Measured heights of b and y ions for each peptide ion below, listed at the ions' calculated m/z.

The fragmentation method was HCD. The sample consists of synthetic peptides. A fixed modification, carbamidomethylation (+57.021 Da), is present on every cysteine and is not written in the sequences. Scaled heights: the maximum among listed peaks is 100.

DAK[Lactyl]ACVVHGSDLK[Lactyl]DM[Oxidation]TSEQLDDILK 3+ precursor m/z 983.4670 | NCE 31
147.113; 30 (y1+) / 187.071; 16 (b2+) /
260.197; 23 (y2+) / 302.171; 4 (y5++) /
309.631; 1 (b5++) / 373.281; 20 (y3+) /
387.187; 100 (b3+) / 458.225; 13 (b4+) /
488.308; 19 (y4+) / 505.740; 2 (b9++) /
603.335; 15 (y5+) / 606.769; 3 (b11++) /
618.255; 2 (b5+) / 654.821; 3 (y11++) /
712.335; 2 (y12++) / 716.419; 8 (y6+) /
816.392; 4 (b7+) / 844.477; 19 (y7+) /
926.448; 4 (y15++) / 953.451; 1 (b8+) /
973.520; 16 (y8+) / 988.440; 7 (b17++) /
1010.472; 5 (b9+) / 1052.962; 1 (b18++) /
1060.552; 28 (y9+) / 1097.504; 1 (b10+) /
1161.600; 13 (y10+) / 1166.073; 7 (y20++) /
1325.615; 5 (b12+) / 1423.662; 8 (y12+) /
1525.732; 4 (b13+) / 1623.778; 4 (y13+)

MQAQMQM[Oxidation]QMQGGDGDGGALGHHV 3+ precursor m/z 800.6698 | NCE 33
255.145; 34 (y2+) / 260.106; 100 (b2+) /
331.143; 36 (b3+) / 392.204; 15 (y3+) /
449.226; 37 (y4+) / 459.202; 31 (b4+) /
562.310; 18 (y5+) / 590.242; 16 (b5+) /
633.347; 10 (y6+) / 718.301; 17 (b6+) /
747.390; 31 (y8+) / 768.336; 13 (y16++) /
841.854; 10 (y17++) / 862.417; 16 (y9+) /
919.438; 34 (y10+) / 1034.465; 11 (y11+) /
1091.486; 31 (y12+) / 1148.508; 62 (y13+) /
1276.567; 11 (y14+)

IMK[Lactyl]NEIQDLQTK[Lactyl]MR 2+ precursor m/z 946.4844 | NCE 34
175.119; 30 (y1+) / 245.132; 6 (b2+) /
306.159; 14 (y2+) / 445.248; 36 (b3+) /
506.276; 18 (y3+) / 559.291; 4 (b4+) /
607.323; 31 (y4+) / 643.326; 7 (b10++) /
688.333; 16 (b5+) / 735.382; 31 (y5+) /
801.417; 4 (b6+) / 848.466; 56 (y6+) /
929.476; 2 (b7+) / 963.493; 59 (y7+) /
1091.551; 100 (y8+) / 1204.635; 70 (y9+) /
1333.678; 36 (y10+) / 1447.721; 55 (y11+) /
1647.837; 13 (y12+)

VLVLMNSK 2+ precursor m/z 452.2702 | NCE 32
147.113; 100 (y1+) / 213.160; 56 (b2+) /
234.145; 13 (y2+) / 312.228; 9 (b3+) /
348.188; 25 (y3+) / 479.228; 20 (y4+) /
592.312; 37 (y5+) / 691.381; 75 (y6+) /
804.465; 11 (y7+)

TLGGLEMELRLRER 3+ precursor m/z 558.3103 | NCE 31
175.119; 14 (y1+) / 215.139; 100 (b2+) /
272.160; 13 (b3+) / 329.182; 16 (b4+) /
442.266; 5 (b5+) / 460.263; 1 (y3+) /
550.792; 12 (b10++) / 571.309; 2 (b6+) /
607.334; 1 (b11++) / 702.349; 2 (b7+) /
831.392; 1 (b8+) / 944.476; 1 (b9+) /
971.574; 1 (y7+) / 1102.615; 1 (y8+)